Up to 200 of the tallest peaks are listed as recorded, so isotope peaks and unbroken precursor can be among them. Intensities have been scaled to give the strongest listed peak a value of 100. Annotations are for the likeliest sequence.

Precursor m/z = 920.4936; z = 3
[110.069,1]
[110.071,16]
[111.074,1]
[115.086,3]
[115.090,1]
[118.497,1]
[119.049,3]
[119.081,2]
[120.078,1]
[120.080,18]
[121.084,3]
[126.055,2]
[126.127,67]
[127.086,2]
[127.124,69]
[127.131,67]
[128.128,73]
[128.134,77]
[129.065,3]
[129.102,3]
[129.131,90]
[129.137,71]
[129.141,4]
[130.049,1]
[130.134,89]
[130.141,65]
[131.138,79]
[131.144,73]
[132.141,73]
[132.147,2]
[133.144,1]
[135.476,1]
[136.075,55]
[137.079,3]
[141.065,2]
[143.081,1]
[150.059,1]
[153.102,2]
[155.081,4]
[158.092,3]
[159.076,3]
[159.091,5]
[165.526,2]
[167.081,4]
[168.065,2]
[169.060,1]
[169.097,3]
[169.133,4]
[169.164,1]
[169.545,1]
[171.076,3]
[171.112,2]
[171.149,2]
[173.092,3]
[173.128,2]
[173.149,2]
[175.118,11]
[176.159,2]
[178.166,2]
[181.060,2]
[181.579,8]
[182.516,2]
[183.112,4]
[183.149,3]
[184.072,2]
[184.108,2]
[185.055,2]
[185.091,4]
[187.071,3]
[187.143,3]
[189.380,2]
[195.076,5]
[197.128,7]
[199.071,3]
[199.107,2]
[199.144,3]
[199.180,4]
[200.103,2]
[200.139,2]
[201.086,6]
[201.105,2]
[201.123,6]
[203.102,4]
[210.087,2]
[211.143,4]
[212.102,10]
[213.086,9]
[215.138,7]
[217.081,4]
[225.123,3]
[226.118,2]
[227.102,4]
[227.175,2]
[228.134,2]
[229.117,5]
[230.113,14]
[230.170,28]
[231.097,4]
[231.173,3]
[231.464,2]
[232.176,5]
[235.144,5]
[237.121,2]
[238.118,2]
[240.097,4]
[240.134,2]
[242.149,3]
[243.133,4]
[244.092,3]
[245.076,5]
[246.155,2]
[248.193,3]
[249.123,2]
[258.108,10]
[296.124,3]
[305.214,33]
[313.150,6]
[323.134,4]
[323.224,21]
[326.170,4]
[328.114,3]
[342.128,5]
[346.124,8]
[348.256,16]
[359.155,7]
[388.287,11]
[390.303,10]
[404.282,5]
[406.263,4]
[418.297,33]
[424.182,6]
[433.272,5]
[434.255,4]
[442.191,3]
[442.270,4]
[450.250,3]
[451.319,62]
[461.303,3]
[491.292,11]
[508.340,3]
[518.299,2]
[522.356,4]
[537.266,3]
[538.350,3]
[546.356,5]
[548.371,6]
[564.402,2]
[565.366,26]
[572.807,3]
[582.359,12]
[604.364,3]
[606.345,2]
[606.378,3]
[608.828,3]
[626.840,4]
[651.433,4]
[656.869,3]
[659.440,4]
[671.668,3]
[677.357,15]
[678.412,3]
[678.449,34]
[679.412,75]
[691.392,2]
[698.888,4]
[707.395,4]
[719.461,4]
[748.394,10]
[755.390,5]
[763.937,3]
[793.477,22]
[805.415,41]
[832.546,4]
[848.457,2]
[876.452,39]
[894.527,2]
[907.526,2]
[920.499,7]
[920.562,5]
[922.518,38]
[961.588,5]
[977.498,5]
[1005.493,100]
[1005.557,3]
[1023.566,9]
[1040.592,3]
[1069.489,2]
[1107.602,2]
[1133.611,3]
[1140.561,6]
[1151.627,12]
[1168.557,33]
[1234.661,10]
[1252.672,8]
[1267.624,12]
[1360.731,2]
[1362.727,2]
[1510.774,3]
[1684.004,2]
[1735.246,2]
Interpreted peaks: 120.080 = immonium F | 121.084 = immonium F isotope | 126.127 = reporter | 127.124 = reporter | 127.131 = reporter | 128.128 = reporter | 128.134 = reporter | 129.131 = reporter | 129.137 = reporter | 129.141 = reporter | 130.134 = reporter | 130.141 = reporter | 131.138 = reporter | 131.144 = reporter | 132.141 = reporter | 132.147 = reporter | 133.144 = reporter | 305.214 = whole tag | 326.170 = DIP internal | 328.114 = N(deam)ET-H2O internal | 346.124 = N(deam)ET internal | 359.155 = ETQ internal | 390.303 = a(1) | 418.297 = b(1) | 451.319 = y(1) | 565.366 = b(2) | 582.359 = y(2) | 678.449 = b(3) | 679.412 = y(3) | 793.477 = b(4) | 894.527 = a(5) | 907.526 = y(5) | 922.518 = b(5) | 1005.557 = b(6)-H2O | 1023.566 = b(6) | 1133.611 = b(7)-H2O | 1151.627 = b(7) | 1234.661 = b(8)-H2O | 1252.672 = b(8) | 1362.727 = b(9)-H2O
Proposed peptides: {"(tmtpro)-LFLN(deam)ETQTQEITEDIPMK(tmtpro)": 0.99}
Modified residues: a TMTpro tag on the N-terminus, deamidation on N4 and a TMTpro tag on K18
Elemental formula: C110[13C]14H201N23[15N]4O40S
Calculated mass: 2758.4596 Da
Error: -0.2 ppm
Intensity explained: 60%
Cleavages seen: 12 of 17
Source protein: Isoleucine--tRNA ligase, cytoplasmic (Iars1, Q8BU30)
Protein positions: 1227-1244
Species: Mus musculus

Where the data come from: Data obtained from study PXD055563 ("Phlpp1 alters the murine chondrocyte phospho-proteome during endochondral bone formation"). Origin (species): Mus musculus. Sample details: material: chondrocytes; extract: total protein (unenriched); fraction: 01. Protease used: trypsin. Acquisition instrument: Orbitrap Fusion Lumos.